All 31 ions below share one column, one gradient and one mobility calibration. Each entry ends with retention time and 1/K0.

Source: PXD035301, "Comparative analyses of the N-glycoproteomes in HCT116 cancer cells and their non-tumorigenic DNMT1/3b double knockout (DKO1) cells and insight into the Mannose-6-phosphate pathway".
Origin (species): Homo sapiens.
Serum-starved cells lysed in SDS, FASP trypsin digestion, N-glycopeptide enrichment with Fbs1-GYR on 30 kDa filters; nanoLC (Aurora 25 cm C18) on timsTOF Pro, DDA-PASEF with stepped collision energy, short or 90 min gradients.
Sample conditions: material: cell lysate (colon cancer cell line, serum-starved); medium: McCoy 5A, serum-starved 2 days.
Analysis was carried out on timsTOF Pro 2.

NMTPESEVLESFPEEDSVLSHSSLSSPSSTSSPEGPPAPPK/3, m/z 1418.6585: 78.9 min, 1/K0 1.188
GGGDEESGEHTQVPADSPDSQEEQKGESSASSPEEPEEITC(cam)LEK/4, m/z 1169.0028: 44.9 min, 1/K0 1.025
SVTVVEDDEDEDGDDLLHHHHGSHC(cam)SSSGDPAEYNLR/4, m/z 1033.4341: 43.4 min, 1/K0 1.057
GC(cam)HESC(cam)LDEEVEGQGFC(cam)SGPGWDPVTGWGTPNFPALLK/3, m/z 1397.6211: 95.1 min, 1/K0 1.165
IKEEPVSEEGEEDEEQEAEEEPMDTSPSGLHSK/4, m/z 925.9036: 41.4 min, 1/K0 1.016
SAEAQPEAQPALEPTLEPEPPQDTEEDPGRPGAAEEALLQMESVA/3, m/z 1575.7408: 92.4 min, 1/K0 1.249
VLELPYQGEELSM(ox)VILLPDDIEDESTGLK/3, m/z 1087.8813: 98.0 min, 1/K0 1.068
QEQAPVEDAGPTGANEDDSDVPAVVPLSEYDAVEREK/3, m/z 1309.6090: 69.6 min, 1/K0 1.152
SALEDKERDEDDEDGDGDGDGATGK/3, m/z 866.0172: 15.1 min, 1/K0 0.908
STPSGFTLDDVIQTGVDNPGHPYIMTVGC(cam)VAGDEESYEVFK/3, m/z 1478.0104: 94.8 min, 1/K0 1.251
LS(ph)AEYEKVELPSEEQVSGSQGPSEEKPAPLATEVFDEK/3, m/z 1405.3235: 73.2 min, 1/K0 1.195
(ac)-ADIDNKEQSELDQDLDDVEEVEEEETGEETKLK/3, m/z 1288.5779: 85.7 min, 1/K0 1.159
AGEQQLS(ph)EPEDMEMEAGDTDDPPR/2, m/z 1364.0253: 56.9 min, 1/K0 1.299
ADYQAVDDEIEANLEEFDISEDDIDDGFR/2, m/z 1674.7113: 97.1 min, 1/K0 1.399
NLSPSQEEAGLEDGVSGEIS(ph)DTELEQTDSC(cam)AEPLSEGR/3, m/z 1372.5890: 76.5 min, 1/K0 1.171
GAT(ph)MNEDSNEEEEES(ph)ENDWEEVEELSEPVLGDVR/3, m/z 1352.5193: 98.8 min, 1/K0 1.129
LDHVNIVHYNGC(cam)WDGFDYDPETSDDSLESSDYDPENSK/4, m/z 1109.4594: 73.1 min, 1/K0 0.954
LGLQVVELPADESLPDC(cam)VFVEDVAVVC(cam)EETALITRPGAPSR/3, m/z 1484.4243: 100.9 min, 1/K0 1.235
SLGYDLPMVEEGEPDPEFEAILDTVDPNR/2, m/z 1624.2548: 98.9 min, 1/K0 1.471
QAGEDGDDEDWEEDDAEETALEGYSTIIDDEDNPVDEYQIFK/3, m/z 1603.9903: 97.6 min, 1/K0 1.250
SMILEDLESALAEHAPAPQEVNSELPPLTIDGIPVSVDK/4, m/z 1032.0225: 98.7 min, 1/K0 0.964
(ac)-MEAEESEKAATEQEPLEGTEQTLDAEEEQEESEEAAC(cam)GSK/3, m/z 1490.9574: 68.6 min, 1/K0 1.219
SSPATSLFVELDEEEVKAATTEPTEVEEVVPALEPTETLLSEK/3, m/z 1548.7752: 98.5 min, 1/K0 1.287
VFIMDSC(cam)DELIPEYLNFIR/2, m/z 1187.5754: 98.6 min, 1/K0 1.261
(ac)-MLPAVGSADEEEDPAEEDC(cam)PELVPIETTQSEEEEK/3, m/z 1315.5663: 92.6 min, 1/K0 1.217
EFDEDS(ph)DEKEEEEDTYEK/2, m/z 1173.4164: 32.5 min, 1/K0 1.144
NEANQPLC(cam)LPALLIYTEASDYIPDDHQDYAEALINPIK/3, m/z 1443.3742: 99.4 min, 1/K0 1.234
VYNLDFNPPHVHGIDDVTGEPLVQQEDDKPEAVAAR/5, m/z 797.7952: 69.7 min, 1/K0 1.051
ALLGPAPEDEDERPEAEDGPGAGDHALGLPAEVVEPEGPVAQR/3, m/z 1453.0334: 71.1 min, 1/K0 1.196
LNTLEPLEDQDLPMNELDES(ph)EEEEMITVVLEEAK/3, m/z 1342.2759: 101.7 min, 1/K0 1.165
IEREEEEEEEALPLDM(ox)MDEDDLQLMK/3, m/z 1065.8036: 76.3 min, 1/K0 1.043